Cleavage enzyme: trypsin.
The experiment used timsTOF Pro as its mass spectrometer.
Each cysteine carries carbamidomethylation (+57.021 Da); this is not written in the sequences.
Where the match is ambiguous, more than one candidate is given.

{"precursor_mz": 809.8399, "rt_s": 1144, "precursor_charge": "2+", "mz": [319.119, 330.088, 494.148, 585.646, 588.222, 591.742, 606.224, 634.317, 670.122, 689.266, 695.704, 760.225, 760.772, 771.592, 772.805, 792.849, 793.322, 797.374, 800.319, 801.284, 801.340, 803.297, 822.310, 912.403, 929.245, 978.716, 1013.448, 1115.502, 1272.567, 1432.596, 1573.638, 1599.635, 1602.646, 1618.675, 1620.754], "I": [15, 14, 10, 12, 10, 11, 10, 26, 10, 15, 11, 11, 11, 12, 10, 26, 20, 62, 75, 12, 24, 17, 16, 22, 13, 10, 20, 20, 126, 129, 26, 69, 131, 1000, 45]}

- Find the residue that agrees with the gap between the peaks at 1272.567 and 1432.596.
  The interval measures 160.029 and matches cysteine (C) with carbamidomethylation, residue mass 160.031.

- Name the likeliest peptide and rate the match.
  WCGTTTDYDTDRK - near certain

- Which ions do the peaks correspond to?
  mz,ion
319.12,a2+
588.22,b5-H2O+
606.22,b5+
634.32,y5+
689.27,b6-H2O+
797.37,y6+
801.34,prec-NH3++
822.31,b7+
912.40,y7+
1013.45,y8+
1272.57,y11+
1432.60,y12+
1618.68,prec+

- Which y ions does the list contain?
  y5, y6, y7, y8, y11 and y12.

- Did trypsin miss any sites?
  Count: 1. Location: after R12.

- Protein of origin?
  Fibronectin (LOC113095694, A0A6P6P760, Carassius auratus), residues 452 to 464 (other genes whose proteins hold it: 23).